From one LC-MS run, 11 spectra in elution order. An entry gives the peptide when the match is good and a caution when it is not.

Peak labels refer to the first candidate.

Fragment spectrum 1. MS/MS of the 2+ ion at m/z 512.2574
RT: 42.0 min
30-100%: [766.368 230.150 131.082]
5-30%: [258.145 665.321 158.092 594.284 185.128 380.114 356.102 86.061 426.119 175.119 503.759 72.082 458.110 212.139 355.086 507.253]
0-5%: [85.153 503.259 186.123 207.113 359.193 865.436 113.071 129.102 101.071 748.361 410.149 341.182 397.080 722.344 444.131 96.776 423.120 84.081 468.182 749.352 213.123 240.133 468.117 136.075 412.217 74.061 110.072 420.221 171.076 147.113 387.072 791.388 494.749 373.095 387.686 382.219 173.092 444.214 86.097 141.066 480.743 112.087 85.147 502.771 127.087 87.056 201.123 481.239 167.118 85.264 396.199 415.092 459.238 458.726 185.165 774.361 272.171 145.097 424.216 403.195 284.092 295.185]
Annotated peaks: 175.119 = y1, 420.221 = y4, 507.253 = y5, 594.284 = y6, 665.321 = y7, 766.368 = y8, 865.436 = y9, 258.145 = b2, 359.193 = b3, 158.092 = y1-NH3, 403.195 = y4-NH3, 424.216 = y9-H2O++, 240.133 = b2-H2O, 341.182 = b3-H2O, 412.217 = b4-H2O, 131.082 = a1, 230.150 = a2, 145.097 = internal-TA-CO, 173.092 = internal-TA, 201.123 = internal-VT, 72.082 = immonium V, 74.061 = immonium T, 112.087 = immonium R-NH3
Ranking:
1. [Carbamidomethyl]-TVTASSGSTR 80%

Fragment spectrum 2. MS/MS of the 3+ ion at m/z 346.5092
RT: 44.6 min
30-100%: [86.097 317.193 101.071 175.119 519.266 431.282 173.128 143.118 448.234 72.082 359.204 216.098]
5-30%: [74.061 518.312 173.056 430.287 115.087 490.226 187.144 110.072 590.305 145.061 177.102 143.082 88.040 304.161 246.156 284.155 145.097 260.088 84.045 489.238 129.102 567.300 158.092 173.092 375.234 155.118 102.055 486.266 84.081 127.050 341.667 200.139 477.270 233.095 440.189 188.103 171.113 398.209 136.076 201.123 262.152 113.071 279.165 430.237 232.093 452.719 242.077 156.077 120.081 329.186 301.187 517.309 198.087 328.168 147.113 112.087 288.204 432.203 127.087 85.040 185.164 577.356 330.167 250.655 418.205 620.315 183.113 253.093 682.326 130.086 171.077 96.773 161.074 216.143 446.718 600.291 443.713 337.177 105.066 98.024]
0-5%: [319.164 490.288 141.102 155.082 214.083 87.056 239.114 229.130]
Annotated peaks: 175.119 = y1, 262.152 = y2, 359.204 = y3, 430.237 = y4, 567.300 = y5, 284.155 = y5++, 682.326 = y6, 341.667 = y6++, 398.209 = y7++, 432.203 = b8++, 158.092 = y1-NH3, 446.718 = y8-NH3++, 101.071 = a1, 86.097 = immonium L/I, 87.056 = immonium N, 88.040 = immonium D, 110.072 = immonium H, 112.087 = immonium R-NH3
Ranking:
1. [Carbamidomethyl]-ANIDHAPSR 75%

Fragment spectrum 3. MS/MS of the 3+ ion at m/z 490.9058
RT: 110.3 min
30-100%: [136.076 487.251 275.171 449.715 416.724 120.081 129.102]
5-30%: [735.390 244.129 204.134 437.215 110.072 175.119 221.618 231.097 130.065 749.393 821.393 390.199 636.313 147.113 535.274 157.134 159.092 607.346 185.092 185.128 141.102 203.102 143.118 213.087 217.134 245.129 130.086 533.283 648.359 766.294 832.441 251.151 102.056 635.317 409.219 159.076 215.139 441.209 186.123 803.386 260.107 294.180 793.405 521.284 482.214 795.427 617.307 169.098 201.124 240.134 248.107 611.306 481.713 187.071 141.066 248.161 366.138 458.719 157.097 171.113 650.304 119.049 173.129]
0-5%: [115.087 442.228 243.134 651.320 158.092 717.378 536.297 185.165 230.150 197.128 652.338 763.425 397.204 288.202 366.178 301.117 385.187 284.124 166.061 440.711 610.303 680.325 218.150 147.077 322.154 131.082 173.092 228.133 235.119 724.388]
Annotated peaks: 147.113 = y1, 218.150 = y2, 390.199 = y3, 487.251 = y4, 244.129 = y4++, 187.071 = b2, 437.215 = b4, 635.317 = b6, 821.393 = b7, 129.102 = y1-H2O, 130.086 = y1-NH3, 201.124 = y2-NH3, 617.307 = b6-H2O, 803.386 = b7-H2O, 159.076 = a2, 409.219 = a4, 366.178 = internal-DIH, 385.187 = internal-PTW, 110.072 = immonium H, 136.076 = immonium Y, 159.092 = immonium W
Ranking:
1. ADIHPTWYPD[Carbamidomethyl]AK 65%

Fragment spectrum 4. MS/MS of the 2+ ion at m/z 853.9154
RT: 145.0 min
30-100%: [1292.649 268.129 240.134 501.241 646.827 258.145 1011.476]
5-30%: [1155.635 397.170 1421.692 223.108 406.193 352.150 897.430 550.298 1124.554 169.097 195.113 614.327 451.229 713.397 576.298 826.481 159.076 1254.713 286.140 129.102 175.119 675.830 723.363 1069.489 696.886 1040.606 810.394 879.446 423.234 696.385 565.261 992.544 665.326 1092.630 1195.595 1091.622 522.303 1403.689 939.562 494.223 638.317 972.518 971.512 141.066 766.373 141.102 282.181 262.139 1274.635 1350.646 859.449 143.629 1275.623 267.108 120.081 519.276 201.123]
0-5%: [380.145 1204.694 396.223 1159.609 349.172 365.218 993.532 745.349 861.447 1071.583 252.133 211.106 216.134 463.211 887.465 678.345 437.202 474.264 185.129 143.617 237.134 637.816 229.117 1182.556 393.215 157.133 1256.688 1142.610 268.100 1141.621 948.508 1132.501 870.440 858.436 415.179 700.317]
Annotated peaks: 262.139 = y2, 349.172 = y3, 406.193 = y4, 519.276 = y5, 576.298 = y6, 723.363 = y7, 1011.476 = y10, 1124.554 = y11, 1195.595 = y12, 1292.649 = y13, 646.827 = y13++, 1421.692 = y14, 286.140 = b2, 415.179 = b3, 810.394 = b7, 897.430 = b8, 1274.635 = y13-H2O, 1275.623 = y13-NH3, 637.816 = y13-H2O++, 638.317 = y13-NH3++, 1403.689 = y14-H2O, 268.129 = b2-H2O, 397.170 = b3-H2O, 494.223 = b4-H2O, 565.261 = b5-H2O, 678.345 = b6-H2O, 159.076 = a1, 258.145 = a2, 141.102 = internal-PA-CO, 157.133 = internal-AL-CO, 169.097 = internal-PA, 185.129 = internal-AL, 201.123 = internal-VE-CO, 211.106 = internal-VE-H2O, 216.134 = internal-SK, 229.117 = internal-VE, 282.181 = internal-PAL, 396.223 = internal-PALN, 120.081 = immonium F
Ranking:
1. E[Carbamidomethyl]VEPALNSSFGLGSKD 45%
2. [Carbamidomethyl]-EVEPALNSSFGLGSKD 10%
The fragments leave the site open.

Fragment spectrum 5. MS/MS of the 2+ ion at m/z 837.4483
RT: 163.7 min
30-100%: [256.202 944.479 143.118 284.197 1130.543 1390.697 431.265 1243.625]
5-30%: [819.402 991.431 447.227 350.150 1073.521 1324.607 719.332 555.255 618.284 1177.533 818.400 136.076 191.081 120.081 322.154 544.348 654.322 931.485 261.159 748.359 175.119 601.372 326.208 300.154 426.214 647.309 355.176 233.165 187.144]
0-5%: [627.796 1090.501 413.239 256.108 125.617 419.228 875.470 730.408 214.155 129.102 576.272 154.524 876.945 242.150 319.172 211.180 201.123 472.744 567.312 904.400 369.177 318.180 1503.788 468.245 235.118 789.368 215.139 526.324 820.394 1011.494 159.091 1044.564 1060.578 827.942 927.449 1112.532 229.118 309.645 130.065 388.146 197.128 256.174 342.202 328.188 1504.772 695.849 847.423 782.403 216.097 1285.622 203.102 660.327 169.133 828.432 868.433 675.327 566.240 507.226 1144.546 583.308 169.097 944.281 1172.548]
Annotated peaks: 175.119 = y1, 447.227 = y4, 576.272 = y5, 647.309 = y6, 748.359 = y7, 847.423 = y8, 944.479 = y9, 472.744 = y9++, 1073.521 = y10, 1130.543 = y11, 1243.625 = y12, 1390.697 = y13, 695.849 = y13++, 1503.788 = y14, 284.197 = b2, 431.265 = b3, 544.348 = b4, 601.372 = b5, 730.408 = b6, 927.449 = y9-NH3, 1112.532 = y11-H2O, 143.118 = a1, 256.202 = a2, 828.432 = p-H2O++, 169.133 = internal-PV-CO, 197.128 = internal-PV, 201.123 = internal-VT, 233.165 = internal-IF-CO, 261.159 = internal-IF, 300.154 = internal-LGE, 318.180 = internal-FLG, 120.081 = immonium F
Ranking:
1. [Carbamidomethyl]-IIFLGEPVTAESANR 85%

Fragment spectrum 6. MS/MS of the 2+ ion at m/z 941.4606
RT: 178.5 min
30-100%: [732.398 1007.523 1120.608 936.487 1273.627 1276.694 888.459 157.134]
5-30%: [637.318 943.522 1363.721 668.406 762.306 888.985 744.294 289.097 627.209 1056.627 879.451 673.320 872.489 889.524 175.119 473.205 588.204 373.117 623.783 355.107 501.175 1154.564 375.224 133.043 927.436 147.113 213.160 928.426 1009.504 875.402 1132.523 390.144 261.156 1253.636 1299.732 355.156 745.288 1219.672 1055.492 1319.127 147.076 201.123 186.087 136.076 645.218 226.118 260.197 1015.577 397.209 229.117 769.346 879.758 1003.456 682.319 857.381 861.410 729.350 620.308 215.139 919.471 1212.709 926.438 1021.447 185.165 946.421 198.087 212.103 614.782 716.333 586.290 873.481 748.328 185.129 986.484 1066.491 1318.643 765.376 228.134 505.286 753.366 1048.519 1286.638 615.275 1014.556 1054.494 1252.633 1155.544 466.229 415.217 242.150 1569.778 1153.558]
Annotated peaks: 175.119 = y1, 762.306 = b7, 875.402 = b8, 946.421 = b9, 1003.456 = b10, 373.117 = b3-H2O, 501.175 = b4-H2O, 588.204 = b5-H2O, 645.218 = b6-H2O, 744.294 = b7-H2O, 745.288 = b7-NH3, 857.381 = b8-H2O, 928.426 = b9-H2O, 1132.523 = b11-H2O, 133.043 = immonium C(cam)
Ranking:
1. ETC[Carbamidomethyl]QSGVIAGFPMIDVR via the M+2 peak 55%

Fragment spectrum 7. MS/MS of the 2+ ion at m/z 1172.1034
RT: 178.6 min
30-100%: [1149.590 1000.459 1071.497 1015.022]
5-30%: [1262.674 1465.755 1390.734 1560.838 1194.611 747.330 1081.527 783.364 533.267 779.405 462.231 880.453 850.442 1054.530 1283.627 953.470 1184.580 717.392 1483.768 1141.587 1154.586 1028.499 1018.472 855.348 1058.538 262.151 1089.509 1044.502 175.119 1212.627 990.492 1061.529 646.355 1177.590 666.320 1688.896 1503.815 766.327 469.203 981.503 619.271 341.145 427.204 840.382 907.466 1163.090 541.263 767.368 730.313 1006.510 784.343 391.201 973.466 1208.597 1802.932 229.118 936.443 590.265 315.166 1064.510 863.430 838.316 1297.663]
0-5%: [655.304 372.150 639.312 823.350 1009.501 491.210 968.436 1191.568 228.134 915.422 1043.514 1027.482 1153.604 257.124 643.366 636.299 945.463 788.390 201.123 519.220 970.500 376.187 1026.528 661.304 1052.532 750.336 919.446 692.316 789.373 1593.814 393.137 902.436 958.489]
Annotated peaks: 175.119 = y1, 229.118 = b2, 376.187 = b3, 491.210 = b4, 619.271 = b5, 747.330 = b6, 915.422 = b8, 1028.499 = b9, 1141.587 = b10, 1212.627 = b11, 730.313 = b6-NH3, 1194.611 = b11-H2O, 201.123 = a2
Ranking:
1. DLFDQQPALIAPGGNAYTHRR via the M+3 peak 90%

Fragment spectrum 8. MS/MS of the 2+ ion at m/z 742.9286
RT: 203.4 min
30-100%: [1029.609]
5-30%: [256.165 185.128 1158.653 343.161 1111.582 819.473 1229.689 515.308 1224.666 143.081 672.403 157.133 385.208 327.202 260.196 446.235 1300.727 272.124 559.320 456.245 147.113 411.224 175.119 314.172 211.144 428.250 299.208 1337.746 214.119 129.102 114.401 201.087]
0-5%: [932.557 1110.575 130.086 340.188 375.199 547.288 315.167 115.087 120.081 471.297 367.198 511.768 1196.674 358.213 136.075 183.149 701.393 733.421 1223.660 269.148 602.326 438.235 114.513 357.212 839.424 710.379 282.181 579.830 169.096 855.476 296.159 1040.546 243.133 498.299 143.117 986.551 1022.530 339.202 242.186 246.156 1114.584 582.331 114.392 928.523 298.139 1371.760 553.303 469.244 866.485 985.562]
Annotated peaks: no assignments
Ranking: no peptide assigned

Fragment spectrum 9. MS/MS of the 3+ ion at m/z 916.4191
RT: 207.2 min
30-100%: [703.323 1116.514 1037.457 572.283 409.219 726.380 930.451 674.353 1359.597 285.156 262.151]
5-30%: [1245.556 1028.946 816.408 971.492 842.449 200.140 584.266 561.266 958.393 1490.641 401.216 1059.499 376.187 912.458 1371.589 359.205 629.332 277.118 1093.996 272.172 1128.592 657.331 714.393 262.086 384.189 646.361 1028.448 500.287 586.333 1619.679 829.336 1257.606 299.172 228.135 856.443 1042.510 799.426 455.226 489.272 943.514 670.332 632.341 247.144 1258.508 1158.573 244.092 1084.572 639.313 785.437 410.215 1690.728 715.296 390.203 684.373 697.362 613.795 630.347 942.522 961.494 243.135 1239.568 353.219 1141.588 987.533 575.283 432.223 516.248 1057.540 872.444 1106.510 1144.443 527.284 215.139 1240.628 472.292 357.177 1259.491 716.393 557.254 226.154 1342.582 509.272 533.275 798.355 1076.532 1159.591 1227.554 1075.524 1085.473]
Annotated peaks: no assignments
Ranking: no confident match

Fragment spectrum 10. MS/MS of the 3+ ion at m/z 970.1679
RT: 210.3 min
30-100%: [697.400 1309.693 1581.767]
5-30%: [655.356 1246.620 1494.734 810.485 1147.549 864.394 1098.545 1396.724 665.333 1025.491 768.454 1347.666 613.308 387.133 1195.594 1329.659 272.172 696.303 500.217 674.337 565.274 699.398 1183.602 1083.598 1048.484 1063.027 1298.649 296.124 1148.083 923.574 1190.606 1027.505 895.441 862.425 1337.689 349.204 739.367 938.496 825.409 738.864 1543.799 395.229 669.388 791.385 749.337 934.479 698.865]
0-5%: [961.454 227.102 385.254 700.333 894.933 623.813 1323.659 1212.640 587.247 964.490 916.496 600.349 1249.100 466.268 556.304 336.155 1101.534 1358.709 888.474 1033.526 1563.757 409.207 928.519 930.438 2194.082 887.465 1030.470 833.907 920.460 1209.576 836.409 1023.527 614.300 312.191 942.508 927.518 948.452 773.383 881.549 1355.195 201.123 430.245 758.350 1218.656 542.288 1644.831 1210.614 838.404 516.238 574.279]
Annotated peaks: 934.479 = y17++, 1027.505 = y19++, 1063.027 = y20++, 1098.545 = y21++, 1148.083 = y22++, 1183.602 = y23++, 1298.649 = y25++, 1355.195 = y26++, 312.191 = b3, 542.288 = b5, 613.308 = b6, 395.229 = b4-H2O, 1329.659 = b26-H2O++
Ranking:
1. TPLTEAVAAADSQGRFLSNTELNAAFGR via the M+1 peak 90%

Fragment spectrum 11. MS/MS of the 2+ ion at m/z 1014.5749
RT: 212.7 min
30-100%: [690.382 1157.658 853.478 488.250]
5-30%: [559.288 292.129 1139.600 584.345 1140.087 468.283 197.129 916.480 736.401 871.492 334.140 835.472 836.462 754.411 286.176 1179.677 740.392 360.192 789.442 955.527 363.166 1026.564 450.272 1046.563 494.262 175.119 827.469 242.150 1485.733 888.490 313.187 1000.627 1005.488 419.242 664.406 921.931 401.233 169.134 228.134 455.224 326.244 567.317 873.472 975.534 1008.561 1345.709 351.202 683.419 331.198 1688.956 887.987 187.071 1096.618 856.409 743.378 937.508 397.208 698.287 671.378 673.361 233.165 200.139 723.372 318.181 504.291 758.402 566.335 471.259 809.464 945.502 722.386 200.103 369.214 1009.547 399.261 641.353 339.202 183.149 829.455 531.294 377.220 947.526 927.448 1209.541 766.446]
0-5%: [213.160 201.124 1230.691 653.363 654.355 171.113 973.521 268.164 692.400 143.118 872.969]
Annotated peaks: 331.198 = y3, 494.262 = y4, 690.382 = y6, 789.442 = y7, 947.526 = y9, 1157.658 = y11, 286.176 = b3, 399.261 = b4, 584.345 = b6, 671.378 = b7, 871.492 = b9, 313.187 = y3-H2O, 673.361 = y6-NH3, 873.472 = y8-NH3, 268.164 = b3-H2O, 566.335 = b6-H2O, 567.317 = b6-NH3, 653.363 = b7-H2O, 654.355 = b7-NH3, 754.411 = b8-H2O, 853.478 = b9-H2O, 360.192 = internal-PVY, 363.166 = internal-YQA, 369.214 = internal-PIGT, 468.283 = internal-PIGTV, 488.250 = internal-PVYQ, 559.288 = internal-PVYQA
Ranking:
1. TAIINASTVPIGTVPVYQAL 99%
Specificity: one end was not made by the enzyme

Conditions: Proteolysis was carried out with trypsin. Mass spectrometer: Q Exactive. Fragmentation method: HCD.